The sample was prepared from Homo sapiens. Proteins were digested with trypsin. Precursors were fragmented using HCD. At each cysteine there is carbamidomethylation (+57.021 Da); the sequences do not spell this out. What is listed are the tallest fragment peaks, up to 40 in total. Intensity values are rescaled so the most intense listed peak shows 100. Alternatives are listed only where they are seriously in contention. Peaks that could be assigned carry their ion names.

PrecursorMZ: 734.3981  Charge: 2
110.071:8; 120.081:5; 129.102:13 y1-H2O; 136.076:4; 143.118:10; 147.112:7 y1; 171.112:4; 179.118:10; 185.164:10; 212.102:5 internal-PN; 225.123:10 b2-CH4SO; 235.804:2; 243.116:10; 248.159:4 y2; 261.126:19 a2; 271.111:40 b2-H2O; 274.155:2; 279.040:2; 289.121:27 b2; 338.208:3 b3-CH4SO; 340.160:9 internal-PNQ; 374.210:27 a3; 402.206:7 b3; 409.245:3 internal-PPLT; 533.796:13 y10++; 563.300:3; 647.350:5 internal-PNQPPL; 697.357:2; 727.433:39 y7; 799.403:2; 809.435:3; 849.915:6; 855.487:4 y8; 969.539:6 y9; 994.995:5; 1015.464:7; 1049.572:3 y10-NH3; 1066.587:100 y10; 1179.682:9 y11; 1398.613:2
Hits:
* (ac)-M(ox)VIPNQPPLTATK (99%)
PTMs: acetylation on the N-terminus and oxidation on M1
Elemental formula: C65H110N16O20S
Monoisotopic mass: 1466.7803 Da
Error: +0.9 ppm
Intensity explained: 78%
Cleavages seen: 7 of 12
Protein's organism: Homo sapiens
Measured neutral mass: 1466.782 Da
Residues the ladder does not order: M1-V2, P7-A11